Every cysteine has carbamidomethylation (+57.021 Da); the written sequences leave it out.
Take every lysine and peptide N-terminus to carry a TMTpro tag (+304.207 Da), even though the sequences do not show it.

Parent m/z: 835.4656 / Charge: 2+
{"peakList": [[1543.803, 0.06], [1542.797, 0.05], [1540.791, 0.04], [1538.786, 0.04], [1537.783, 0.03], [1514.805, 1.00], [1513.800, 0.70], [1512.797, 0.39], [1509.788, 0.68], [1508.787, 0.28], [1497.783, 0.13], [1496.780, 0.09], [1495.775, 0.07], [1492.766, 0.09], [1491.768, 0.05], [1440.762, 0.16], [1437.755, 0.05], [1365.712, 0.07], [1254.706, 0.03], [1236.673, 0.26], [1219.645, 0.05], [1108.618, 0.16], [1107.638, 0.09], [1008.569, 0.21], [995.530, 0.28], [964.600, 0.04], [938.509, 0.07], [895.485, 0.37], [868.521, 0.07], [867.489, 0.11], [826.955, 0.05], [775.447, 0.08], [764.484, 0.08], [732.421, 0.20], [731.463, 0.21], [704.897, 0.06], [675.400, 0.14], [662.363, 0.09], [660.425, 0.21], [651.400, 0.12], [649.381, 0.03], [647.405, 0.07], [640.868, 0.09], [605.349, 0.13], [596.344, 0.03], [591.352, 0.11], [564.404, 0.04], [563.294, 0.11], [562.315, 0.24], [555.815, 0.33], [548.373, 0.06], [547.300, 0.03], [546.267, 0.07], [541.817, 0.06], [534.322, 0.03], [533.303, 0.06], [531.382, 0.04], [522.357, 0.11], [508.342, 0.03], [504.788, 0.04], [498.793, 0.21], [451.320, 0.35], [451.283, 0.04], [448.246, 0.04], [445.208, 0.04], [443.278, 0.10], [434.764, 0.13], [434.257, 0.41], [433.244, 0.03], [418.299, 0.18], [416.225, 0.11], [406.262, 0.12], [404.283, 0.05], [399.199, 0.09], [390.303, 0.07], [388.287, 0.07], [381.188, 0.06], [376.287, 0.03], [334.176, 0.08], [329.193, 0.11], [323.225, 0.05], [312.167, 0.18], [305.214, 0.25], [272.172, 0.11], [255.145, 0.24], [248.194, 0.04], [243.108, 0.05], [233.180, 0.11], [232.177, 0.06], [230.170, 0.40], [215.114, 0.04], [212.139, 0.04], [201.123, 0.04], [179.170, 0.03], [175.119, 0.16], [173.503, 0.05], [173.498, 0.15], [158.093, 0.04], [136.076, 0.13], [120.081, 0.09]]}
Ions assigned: y1 = 175.119, y2 = 272.172, y3 = 329.193, y4 = 416.225, y5 = 563.294, y6 = 662.363, y7 = 775.447, y8 = 938.509, y9 = 995.530, y10 = 1108.618, y11 = 1236.673, b1 = 434.257, b2 = 562.315, b3 = 675.400, b4 = 732.421, b5 = 895.485, b6 = 1008.569, b7 = 1107.638, b8 = 1254.706, y1-NH3 = 158.093, y2-NH3 = 255.145, y3-NH3 = 312.167, y4-NH3 = 399.199, y5-NH3 = 546.267, y11-NH3 = 1219.645, a1 = 406.262, a2 = 534.322, a3 = 647.405, a5 = 867.489, prec-NH3²⁺ = 826.955, internal LGY = 334.176, internal GYIV = 433.244, F immonium = 120.081, Y immonium = 136.076, intact tag = 305.214
Best match: EQLGYIVFSGPR - 0.99
Modified residues: only the fixed ones; Elemental formula: C71[13C]7H121N17[15N]2O21; Precursor mass error: +0.4 ppm; Share of listed intensity explained: 37%; Bonds covered: 11 of 11; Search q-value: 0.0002; Source protein: Insulin-degrading enzyme (Ide, P35559); Protein's organism: Rattus norvegicus; Observed mass: 1668.917 Da; Stretches of unproven order: none
Probably co-isolated: ILEAHQNVAQMSLIEAK/3 at m/z 835.14, with y1 = 451.320, y2 = 522.357, b2 = 531.382, y3 = 651.400, b3 = 660.425, b4 = 731.463, y4 = 764.484, b5 = 868.521, y6 = 964.600

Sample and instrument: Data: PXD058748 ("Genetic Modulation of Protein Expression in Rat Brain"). The biological source of the sample is Rattus norvegicus. Sample details: material: whole brain. Proteins were subjected to digestion with trypsin. The fragmentation method was HCD, and the measurements were made on Orbitrap Fusion.